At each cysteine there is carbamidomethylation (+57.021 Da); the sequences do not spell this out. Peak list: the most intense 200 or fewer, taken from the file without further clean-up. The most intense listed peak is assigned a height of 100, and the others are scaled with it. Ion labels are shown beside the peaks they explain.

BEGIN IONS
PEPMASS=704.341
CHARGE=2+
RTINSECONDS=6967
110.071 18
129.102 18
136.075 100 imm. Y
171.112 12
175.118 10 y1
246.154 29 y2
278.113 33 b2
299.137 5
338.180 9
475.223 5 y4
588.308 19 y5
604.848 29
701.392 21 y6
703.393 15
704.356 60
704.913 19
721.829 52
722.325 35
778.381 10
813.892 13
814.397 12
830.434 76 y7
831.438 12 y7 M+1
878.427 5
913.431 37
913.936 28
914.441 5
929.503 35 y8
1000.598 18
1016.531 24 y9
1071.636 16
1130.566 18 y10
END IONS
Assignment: YNNSVELLNDAR (90%)
Mods: none
Bonds covered: 9 of 11
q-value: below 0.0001
Taxon: Pseudomonas putida

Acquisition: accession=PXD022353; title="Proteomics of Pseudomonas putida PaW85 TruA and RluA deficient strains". Biological source: Pseudomonas putida KT2440. Conditions of this sample: strain: PaW85 (KT2440 isogenic); material: whole cells; genotype: rluA deletion; medium: M9 glucose + casamino acids; time: mid-log phase. The peptides come from proteins digested with trypsin. The peptides were measured on LTQ Orbitrap XL.